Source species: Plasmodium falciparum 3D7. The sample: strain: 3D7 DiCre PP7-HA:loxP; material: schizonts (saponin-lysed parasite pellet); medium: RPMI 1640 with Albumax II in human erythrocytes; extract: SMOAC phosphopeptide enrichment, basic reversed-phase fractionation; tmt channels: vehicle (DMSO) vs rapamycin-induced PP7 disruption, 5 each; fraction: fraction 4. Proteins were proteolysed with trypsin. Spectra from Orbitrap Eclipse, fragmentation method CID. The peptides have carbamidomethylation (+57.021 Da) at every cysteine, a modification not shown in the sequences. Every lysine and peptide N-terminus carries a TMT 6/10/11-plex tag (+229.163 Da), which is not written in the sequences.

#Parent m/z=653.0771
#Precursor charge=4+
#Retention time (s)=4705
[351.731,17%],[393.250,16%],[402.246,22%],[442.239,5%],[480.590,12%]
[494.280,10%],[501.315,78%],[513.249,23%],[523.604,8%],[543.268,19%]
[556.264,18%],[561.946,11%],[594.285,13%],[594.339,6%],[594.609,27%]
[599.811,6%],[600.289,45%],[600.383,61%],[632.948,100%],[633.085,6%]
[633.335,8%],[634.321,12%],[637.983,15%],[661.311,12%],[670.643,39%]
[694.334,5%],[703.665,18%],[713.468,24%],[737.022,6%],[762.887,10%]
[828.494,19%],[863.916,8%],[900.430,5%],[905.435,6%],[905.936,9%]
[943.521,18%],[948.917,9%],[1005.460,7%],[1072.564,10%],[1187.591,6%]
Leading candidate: KDT(ph)SDISHDEDDLVVINR
Estimated confidence: 0.98
PTMs: phosphorylation on T3
Molecular formula: C101[13C]8H180N27[15N]2O42P
Precursor error: +0.2 ppm
Protein match: t-SNARE coiled-coil homology domain-containing protein (PF3D7_1407200, Q8IM22)
Position in protein: 170-187
Fragment assignments: b2++ = 351.731 | b3-H3PO4++ = 393.250 | y3 = 402.246 | b3++ = 442.239 | b5-H3PO4++ = 494.280 | y4 = 501.315 | b9+++ = 513.249 | b5++ = 543.268 | b10+++ = 556.264 | b7-H3PO4++ = 594.339 | b11+++ = 594.609 | b6++ = 599.811 | y5 = 600.383 | b12+++ = 632.948 | b7-H2O++ = 634.321 | b13+++ = 670.643 | b14+++ = 703.665 | y6 = 713.468 | y13++ = 762.887 | y7 = 828.494 | y15++ = 863.916 | y16-H3PO4++ = 905.435 | y16-H3PO4++ iso1 = 905.936 | y8 = 943.521 | b12++ = 948.917 | b13++ = 1005.460 | y9 = 1072.564 | y10 = 1187.591